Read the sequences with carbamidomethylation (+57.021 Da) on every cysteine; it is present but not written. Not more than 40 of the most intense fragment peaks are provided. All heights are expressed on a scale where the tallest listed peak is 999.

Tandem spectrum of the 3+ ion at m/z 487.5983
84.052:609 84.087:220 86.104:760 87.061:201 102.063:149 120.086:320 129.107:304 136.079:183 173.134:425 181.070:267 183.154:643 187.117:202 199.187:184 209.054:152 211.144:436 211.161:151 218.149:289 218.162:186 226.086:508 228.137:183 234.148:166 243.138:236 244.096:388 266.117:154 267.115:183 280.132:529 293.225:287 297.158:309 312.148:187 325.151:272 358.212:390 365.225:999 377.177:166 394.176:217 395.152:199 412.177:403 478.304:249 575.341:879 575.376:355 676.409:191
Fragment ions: 218.149 -> y2 | 365.225 -> y3 | 478.304 -> y4 | 575.341 -> y5 | 676.409 -> y6 | 244.096 -> b2 | 226.086 -> b2-H2O | 325.151 -> b3-H2O | 412.177 -> b4-H2O | 358.212 -> internal PIF
Candidates, best first:
1) ENVSLNQTPIFAK | 0.99
Molecular formula: C65H105N17O21 | Theoretical neutral mass: 1459.7671 Da | Matched intensity: 35% | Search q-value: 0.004 | Measured neutral mass: 1459.773 Da

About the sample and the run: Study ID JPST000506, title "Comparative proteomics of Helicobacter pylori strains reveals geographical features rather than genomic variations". The sample: organism: Helicobacter pylori. Digestion of the proteins employed trypsin.